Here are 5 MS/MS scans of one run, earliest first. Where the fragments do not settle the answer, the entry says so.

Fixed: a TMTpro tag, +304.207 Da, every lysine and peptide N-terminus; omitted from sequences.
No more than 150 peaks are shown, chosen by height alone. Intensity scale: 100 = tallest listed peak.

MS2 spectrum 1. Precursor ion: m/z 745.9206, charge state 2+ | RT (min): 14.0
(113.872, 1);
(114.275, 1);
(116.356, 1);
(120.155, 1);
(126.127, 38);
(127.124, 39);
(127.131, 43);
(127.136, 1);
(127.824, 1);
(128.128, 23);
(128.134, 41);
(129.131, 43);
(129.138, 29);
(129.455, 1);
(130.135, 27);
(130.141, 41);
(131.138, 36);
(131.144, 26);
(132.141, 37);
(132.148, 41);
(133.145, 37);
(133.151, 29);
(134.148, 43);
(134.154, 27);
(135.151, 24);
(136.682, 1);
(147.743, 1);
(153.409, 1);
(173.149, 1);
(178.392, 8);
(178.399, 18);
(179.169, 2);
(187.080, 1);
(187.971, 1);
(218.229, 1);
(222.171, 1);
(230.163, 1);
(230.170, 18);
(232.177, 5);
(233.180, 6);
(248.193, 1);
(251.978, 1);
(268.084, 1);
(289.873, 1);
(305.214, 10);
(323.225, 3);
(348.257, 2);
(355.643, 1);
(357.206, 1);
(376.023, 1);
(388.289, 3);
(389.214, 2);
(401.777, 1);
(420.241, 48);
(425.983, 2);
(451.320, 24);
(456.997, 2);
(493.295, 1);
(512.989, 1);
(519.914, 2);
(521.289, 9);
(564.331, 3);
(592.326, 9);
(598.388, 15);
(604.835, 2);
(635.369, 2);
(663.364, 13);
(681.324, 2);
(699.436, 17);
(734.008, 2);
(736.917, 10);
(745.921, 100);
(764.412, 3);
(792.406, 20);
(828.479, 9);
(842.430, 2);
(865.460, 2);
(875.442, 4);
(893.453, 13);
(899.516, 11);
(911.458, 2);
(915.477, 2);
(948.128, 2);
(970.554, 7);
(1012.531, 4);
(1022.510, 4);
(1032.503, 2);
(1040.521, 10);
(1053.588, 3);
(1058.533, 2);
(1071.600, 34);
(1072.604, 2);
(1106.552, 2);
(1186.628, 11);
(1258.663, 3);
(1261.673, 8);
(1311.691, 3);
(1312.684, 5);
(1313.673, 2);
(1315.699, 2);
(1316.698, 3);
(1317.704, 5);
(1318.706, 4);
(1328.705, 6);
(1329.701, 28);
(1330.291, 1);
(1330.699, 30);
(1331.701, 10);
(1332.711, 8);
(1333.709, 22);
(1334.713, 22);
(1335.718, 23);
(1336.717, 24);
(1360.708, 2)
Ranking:
1. N[Deamidated]TAAETFK [confident, 99%]
Chemical formula: C54[13C]14H109N11[15N]4O21
Observed mass: 1489.827 Da
Stretches of unproven order: none
Annotation: 126.127 tag reporter, 127.124 tag reporter, 127.131 tag reporter, 127.136 tag reporter, 128.128 tag reporter, 128.134 tag reporter, 129.131 tag reporter, 129.138 tag reporter, 130.135 tag reporter, 130.141 tag reporter, 131.138 tag reporter, 131.144 tag reporter, 132.141 tag reporter, 132.148 tag reporter, 133.145 tag reporter, 133.151 tag reporter, 134.148 tag reporter, 134.154 tag reporter, 135.151 tag reporter, 305.214 intact tag, 420.241 b1, 451.320 y1, 493.295 a2, 521.289 b2, 564.331 a3, 592.326 b3, 598.388 y2, 635.369 a4, 663.364 b4, 699.436 y3, 736.917 p-18(2+), 745.921 p(2+), 764.412 a5, 792.406 b5, 828.479 y4, 865.460 a6, 875.442 b6-18, 893.453 b6, 899.516 y5, 970.554 y6, 1012.531 a7, 1022.510 b7-18, 1040.521 b7, 1053.588 y7-18, 1071.600 y7, 1072.604 y7 iso1

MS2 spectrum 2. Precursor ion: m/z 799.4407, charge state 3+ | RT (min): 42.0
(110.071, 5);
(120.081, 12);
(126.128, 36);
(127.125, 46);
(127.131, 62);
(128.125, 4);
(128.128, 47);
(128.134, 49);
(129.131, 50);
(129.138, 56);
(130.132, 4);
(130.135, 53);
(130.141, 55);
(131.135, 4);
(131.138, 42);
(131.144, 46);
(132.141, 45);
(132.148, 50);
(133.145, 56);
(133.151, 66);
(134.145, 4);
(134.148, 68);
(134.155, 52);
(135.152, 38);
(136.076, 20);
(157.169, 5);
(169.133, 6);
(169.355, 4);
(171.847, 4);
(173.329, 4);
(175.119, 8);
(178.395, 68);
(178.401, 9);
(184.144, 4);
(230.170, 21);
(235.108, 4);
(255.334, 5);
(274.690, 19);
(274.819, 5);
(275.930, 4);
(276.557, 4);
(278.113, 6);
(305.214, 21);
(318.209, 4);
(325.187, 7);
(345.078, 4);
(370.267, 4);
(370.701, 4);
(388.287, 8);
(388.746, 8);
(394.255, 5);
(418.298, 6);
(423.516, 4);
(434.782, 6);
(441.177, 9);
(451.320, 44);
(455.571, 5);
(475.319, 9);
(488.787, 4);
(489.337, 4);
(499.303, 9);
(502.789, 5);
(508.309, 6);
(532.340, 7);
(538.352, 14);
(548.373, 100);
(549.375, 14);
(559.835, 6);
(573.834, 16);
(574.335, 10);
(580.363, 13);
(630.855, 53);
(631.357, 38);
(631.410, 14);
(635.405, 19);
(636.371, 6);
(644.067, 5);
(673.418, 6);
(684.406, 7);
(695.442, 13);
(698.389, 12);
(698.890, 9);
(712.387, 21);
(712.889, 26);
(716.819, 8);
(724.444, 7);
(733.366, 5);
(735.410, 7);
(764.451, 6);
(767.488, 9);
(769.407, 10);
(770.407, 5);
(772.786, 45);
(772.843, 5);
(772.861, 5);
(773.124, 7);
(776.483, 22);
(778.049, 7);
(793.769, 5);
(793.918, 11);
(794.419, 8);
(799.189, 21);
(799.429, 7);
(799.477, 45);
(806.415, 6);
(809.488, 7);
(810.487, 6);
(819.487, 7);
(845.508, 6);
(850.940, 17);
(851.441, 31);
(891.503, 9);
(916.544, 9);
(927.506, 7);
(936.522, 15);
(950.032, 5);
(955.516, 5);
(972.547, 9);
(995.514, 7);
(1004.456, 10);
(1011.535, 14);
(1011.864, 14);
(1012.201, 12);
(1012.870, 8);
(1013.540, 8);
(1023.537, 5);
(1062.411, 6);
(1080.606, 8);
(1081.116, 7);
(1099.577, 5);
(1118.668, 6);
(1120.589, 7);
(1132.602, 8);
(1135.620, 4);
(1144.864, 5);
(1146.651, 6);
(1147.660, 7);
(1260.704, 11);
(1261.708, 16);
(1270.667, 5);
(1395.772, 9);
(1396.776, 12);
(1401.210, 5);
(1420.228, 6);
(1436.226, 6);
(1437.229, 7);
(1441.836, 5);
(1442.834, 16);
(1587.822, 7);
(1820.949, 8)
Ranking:
1. RGAYPSPLNYYNFPK picked at isotope +1 [confident, 99%]
Chemical formula: C101[13C]14H169N23[15N]4O28
Species: Saccharomyces cerevisiae
Observed mass: 2395.300 Da (M+1 peak)
Stretches of unproven order: R1-S6, P7-L8
Annotation: 120.081 imm(F), 126.128 tag reporter, 127.125 tag reporter, 127.131 tag reporter, 128.125 tag reporter, 128.128 tag reporter, 128.134 tag reporter, 129.131 tag reporter, 129.138 tag reporter, 130.132 tag reporter, 130.135 tag reporter, 130.141 tag reporter, 131.135 tag reporter, 131.138 tag reporter, 131.144 tag reporter, 132.141 tag reporter, 132.148 tag reporter, 133.145 tag reporter, 133.151 tag reporter, 134.145 tag reporter, 134.148 tag reporter, 134.155 tag reporter, 135.152 tag reporter, 136.076 imm(Y), 274.690 y2(2+), 305.214 intact tag, 325.187 int(PLN), 441.177 int(NYY), 451.320 y1, 548.373 y2, 549.375 y2 iso1, 573.834 b8(2+), 574.335 b8(2+) iso1, 630.855 b9(2+), 631.357 b9(2+) iso1, 695.442 y3, 712.387 b10(2+), 712.889 b10(2+) iso1, 735.410 b4-17, 793.918 b11(2+), 794.419 b11(2+) iso1, 809.488 y4, 810.487 y4 iso1, 850.940 b12(2+), 851.441 b12(2+) iso1, 936.522 b6, 955.516 y5-17, 972.547 y5, 1118.668 a8, 1135.620 y6, 1146.651 b8, 1147.660 b8 iso1, 1260.704 b9, 1261.708 b9 iso1

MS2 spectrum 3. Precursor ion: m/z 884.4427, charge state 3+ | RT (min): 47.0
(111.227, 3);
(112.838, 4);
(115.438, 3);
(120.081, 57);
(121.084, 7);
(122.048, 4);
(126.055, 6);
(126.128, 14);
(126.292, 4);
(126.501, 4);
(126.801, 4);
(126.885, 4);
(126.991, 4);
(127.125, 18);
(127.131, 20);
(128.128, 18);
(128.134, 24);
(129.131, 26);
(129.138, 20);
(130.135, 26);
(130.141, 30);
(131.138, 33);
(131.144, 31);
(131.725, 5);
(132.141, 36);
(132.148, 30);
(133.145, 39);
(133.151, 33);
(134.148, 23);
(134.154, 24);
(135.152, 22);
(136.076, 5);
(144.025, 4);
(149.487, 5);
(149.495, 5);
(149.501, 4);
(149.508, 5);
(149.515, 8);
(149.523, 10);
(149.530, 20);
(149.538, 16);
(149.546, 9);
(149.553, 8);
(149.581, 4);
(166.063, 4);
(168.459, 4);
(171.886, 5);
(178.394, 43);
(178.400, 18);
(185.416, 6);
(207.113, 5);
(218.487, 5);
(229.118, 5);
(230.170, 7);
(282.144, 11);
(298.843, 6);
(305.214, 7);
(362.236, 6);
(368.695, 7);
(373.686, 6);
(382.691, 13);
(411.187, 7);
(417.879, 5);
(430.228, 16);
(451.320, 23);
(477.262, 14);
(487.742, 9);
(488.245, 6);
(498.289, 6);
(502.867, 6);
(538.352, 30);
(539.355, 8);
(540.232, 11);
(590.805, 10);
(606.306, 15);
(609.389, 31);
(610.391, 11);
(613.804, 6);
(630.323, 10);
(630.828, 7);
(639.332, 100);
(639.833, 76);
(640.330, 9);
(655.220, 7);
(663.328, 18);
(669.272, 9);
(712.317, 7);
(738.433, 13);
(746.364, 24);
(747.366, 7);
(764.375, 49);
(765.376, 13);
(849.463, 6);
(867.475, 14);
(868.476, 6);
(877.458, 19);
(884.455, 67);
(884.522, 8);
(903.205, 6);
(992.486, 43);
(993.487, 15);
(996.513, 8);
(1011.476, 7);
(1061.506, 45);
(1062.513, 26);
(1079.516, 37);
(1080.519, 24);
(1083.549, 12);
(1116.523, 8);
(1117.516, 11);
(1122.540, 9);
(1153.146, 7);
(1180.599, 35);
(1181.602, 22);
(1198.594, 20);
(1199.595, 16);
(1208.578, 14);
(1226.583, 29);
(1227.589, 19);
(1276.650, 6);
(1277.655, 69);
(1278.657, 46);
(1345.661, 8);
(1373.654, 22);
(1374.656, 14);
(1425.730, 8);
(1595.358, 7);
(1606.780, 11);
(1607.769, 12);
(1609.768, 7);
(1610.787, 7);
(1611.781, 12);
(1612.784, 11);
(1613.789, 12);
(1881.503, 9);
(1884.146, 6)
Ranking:
1. GDEGTLDSFFPPSEEEASK picked at isotope +1 [confident, 99%]
Chemical formula: C104[13C]14H178N22[15N]4O42
Species: Saccharomyces cerevisiae
Observed mass: 2650.306 Da (M+1 peak)
Stretches of unproven order: none
Annotation: 120.081 imm(F), 121.084 imm(F) iso1, 126.128 tag reporter, 127.125 tag reporter, 127.131 tag reporter, 128.128 tag reporter, 128.134 tag reporter, 129.131 tag reporter, 129.138 tag reporter, 130.135 tag reporter, 130.141 tag reporter, 131.138 tag reporter, 131.144 tag reporter, 132.141 tag reporter, 132.148 tag reporter, 133.145 tag reporter, 133.151 tag reporter, 134.148 tag reporter, 134.154 tag reporter, 135.152 tag reporter, 229.118 int(LD), 282.144 int(PPS), 305.214 intact tag, 362.236 b1, 411.187 int(PPSE), 451.320 y1, 477.262 b2, 538.352 y2, 539.355 y2 iso1, 540.232 int(PPSEE), 590.805 y8(2+), 606.306 b3, 609.389 y3, 610.391 y3 iso1, 630.323 y9-18(2+), 630.828 y9-18(2+) iso1, 639.332 y9(2+), 639.833 y9(2+) iso1, 640.330 y9(2+) iso2, 663.328 b4, 669.272 int(PPSEEE), 738.433 y4, 746.364 b5-18, 747.366 b5-18 iso1, 764.375 b5, 765.376 b5 iso1, 849.463 y5-18, 867.475 y5, 868.476 y5 iso1, 877.458 b6, 992.486 b7, 993.487 b7 iso1, 996.513 y6, 1061.506 b8-18, 1062.513 b8-18 iso1, 1079.516 b8, 1080.519 b8 iso1, 1083.549 y7, 1180.599 y8, 1181.602 y8 iso1, 1198.594 a9, 1199.595 a9 iso1, 1208.578 b9-18, 1226.583 b9, 1227.589 b9 iso1, 1277.655 y9, 1278.657 y9 iso1, 1345.661 a10, 1373.654 b10, 1374.656 b10 iso1

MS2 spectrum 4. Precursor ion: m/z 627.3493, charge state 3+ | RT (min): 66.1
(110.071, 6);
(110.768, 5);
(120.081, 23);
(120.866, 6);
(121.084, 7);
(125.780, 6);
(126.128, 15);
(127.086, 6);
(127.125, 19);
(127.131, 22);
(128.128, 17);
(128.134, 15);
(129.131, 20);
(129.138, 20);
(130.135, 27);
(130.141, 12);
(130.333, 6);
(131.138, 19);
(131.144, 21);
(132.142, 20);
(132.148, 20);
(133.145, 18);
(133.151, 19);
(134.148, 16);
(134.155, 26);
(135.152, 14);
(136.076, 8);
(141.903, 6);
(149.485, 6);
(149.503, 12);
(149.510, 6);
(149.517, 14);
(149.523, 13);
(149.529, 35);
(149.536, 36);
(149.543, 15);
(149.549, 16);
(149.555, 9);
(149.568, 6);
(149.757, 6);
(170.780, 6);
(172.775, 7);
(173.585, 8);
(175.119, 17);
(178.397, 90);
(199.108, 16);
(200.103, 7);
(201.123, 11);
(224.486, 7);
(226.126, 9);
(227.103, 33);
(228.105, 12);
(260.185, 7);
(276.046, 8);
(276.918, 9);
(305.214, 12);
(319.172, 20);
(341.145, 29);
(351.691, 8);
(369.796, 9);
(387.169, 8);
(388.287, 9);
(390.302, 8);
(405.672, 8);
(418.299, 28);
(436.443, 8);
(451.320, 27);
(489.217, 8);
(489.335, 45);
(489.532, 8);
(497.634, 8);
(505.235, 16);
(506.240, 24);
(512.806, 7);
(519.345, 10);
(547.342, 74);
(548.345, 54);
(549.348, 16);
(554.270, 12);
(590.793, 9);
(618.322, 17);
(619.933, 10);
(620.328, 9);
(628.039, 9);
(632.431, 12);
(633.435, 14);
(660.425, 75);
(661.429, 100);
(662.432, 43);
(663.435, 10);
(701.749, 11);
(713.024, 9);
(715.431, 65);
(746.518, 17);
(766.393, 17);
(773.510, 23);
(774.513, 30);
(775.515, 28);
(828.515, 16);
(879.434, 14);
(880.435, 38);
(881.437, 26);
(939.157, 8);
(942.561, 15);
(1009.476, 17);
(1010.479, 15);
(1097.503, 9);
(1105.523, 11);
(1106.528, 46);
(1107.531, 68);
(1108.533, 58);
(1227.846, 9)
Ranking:
1. LELIPENFIGEGSR picked at isotope +2 [confident, 99%]
Chemical formula: C78[13C]7H137N19[15N]2O26
Species: Saccharomyces cerevisiae
Observed mass: 1879.026 Da (M+2 peak)
Stretches of unproven order: P5-E6, N7-F8, G10-E11, G12-S13
Annotation: 120.081 imm(F), 126.128 tag reporter, 127.125 tag reporter, 127.131 tag reporter, 128.128 tag reporter, 128.134 tag reporter, 129.131 tag reporter, 129.138 tag reporter, 130.135 tag reporter, 130.141 tag reporter, 131.138 tag reporter, 131.144 tag reporter, 132.142 tag reporter, 132.148 tag reporter, 133.145 tag reporter, 133.151 tag reporter, 134.148 tag reporter, 134.155 tag reporter, 135.152 tag reporter, 175.119 y1, 305.214 intact tag, 319.172 y3, 341.145 int(PEN), 390.302 a1, 418.299 b1, 505.235 y5, 506.240 y5 iso1, 519.345 a2, 547.342 b2, 548.345 b2 iso1, 549.348 b2 iso2, 618.322 y6, 632.431 a3, 633.435 a3 iso1, 660.425 b3, 661.429 b3 iso1, 662.432 b3 iso2, 663.435 b3 iso3, 773.510 b4, 774.513 b4 iso1, 775.515 b4 iso2, 879.434 y8, 880.435 y8 iso1, 881.437 y8 iso2, 1105.523 y10, 1106.528 y10 iso1, 1107.531 y10 iso2, 1108.533 y10 iso3

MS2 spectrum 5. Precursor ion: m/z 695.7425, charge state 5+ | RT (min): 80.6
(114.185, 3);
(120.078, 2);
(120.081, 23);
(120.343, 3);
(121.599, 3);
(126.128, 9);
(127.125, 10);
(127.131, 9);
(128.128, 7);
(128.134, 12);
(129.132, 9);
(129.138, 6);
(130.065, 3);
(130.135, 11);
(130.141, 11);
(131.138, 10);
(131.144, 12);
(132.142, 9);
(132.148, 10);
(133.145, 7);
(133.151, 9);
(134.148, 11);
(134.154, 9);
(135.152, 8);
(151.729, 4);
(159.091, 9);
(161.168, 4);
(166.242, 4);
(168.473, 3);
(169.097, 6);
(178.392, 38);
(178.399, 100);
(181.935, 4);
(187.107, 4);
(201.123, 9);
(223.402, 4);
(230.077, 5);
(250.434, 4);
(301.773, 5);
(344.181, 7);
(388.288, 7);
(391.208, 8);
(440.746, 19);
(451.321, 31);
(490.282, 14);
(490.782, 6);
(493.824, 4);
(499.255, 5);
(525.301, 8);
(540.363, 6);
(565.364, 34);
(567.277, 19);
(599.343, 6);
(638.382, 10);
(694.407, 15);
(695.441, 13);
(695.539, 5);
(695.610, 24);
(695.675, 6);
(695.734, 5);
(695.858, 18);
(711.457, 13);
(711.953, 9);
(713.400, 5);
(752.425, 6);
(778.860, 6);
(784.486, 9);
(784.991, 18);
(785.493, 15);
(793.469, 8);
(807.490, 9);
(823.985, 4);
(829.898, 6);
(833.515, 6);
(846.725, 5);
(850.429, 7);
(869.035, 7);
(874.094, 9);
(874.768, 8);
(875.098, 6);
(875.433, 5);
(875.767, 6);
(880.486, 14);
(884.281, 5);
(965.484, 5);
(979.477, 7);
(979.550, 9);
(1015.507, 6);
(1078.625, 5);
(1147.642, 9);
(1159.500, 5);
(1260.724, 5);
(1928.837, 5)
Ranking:
1. M[Oxidation]DLTSFLNDDTFGSSWAEEDVDLNK picked at isotope +1 [tentative, 55%]
2. none of these [tentative, 45%]
Observed mass: 3473.676 Da (M+1 peak)
Annotation: 120.081 imm(F), 126.128 tag reporter, 127.125 tag reporter, 127.131 tag reporter, 128.128 tag reporter, 128.134 tag reporter, 129.132 tag reporter, 129.138 tag reporter, 130.135 tag reporter, 130.141 tag reporter, 131.138 tag reporter, 131.144 tag reporter, 132.142 tag reporter, 132.148 tag reporter, 133.145 tag reporter, 133.151 tag reporter, 134.148 tag reporter, 134.154 tag reporter, 135.152 tag reporter, 159.091 imm(W), 451.321 y1, 565.364 y2, 567.277 b2, 695.539 p(5+), 695.734 p(5+) iso1, 793.469 y4, 850.429 b5-18, 1015.507 b6

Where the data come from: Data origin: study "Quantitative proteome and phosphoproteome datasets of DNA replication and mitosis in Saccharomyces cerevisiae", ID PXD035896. The specimen is from Saccharomyces cerevisiae. The study profiles proteome and phosphoproteome changes during S-phase progression and mitotic arrest in budding yeast. Triplicate cultures were synchronized in G1 with alpha factor and released into fresh medium (harvested at 30 and 40 min, early and late S-phase) or into nocodazole (harvested at 90 min, mitotic arrest). Samples were multiplexed with TMT isobaric tags. Recorded for this sample: strain: W303; material: cells; genotype: wild type; medium: YEPD (yeast extract, peptone, glucose); method: TMT isobaric labelling. The protease used was trypsin. Fragmentation technique: HCD.